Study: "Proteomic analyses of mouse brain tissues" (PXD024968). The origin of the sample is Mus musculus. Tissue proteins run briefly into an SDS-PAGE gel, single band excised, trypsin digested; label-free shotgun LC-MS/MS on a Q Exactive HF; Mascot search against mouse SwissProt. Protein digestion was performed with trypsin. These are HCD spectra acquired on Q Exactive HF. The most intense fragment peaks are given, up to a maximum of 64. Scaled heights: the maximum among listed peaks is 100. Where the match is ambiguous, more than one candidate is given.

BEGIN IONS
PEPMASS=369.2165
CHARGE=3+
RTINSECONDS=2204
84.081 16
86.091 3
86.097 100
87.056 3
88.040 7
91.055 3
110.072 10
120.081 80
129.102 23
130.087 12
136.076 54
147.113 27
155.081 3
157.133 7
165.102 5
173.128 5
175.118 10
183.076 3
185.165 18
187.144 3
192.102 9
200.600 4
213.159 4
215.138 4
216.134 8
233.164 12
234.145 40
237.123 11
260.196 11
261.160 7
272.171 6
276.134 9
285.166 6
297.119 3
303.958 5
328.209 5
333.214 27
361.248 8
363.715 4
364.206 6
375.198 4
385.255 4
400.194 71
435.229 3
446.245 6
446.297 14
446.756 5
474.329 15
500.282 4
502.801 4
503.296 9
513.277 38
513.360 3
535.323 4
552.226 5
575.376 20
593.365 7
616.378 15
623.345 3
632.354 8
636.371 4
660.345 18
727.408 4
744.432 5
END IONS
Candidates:
* RQDLFIVSK	99%
Formula: C50H84N14O14
Calculated monoisotopic mass: 1104.6291 Da
Explained intensity: 64%
Backbone bonds with an ion: 7 of 8
Source protein: Aldo-keto reductase family 1 member B1 (Akr1b1, P45376)
Species: Mus musculus
Measured neutral mass: 1104.628 Da
Assigned peaks: imm(K-NH3) (84.081), imm(L/I) (86.097), imm(D) (88.040), imm(F) (120.081), y1-H2O+ (129.102), y1-NH3+ (130.087), y1+ (147.113), internal IV-CO (185.165), b3++ (200.600), internal IV (213.159), y4-NH3++ (215.138), y2-H2O+ (216.134), internal LF-CO (233.164), y2+ (234.145), internal LF (261.160), b2+ (285.166), y3+ (333.214), b3+ (400.194), y4+ (446.297), b4+ (513.277), y5+ (593.365), a5+ (632.354), b5+ (660.345)